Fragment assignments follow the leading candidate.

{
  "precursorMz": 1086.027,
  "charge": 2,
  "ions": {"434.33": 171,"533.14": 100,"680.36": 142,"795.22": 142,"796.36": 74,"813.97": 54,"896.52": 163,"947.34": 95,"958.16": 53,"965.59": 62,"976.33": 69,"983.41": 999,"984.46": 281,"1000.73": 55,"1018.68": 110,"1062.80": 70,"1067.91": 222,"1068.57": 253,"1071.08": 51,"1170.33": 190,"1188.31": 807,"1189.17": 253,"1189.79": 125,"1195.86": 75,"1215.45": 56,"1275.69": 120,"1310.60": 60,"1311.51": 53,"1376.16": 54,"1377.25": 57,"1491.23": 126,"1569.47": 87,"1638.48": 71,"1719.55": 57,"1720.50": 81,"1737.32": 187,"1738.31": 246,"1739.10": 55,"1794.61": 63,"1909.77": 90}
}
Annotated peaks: 434.33 is y(4); 533.14 is y(5) +V; 680.36 is y(6) +F; 795.22 is y(7) +D; 896.52 is y(8) +T; 983.41 is y(9) +S; 1310.60 is y(12) +DLV; 976.33 is b(9); 1188.31 is b(11) +LV; 1275.69 is b(12) +S; 1794.61 is b(17); 1909.77 is b(18) +D; 965.59 is y(9)-H2O; 796.36 is y(7) 13C; 984.46 is y(9) 13C; 1189.17 is b(11) 13C; 1311.51 is y(12) 13C
Candidate peptides:
  GIIGYVEEDLVSTDFVGDSR [99%]
Chemical formula: C95H147N23O35; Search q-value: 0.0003

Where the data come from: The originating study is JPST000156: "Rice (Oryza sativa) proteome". Species sampled: Oryza sativa. The enzyme used for digestion was trypsin. Instrument | LTQ Orbitrap. Low-resolution MS/MS; allow 0.5 m/z on fragment masses.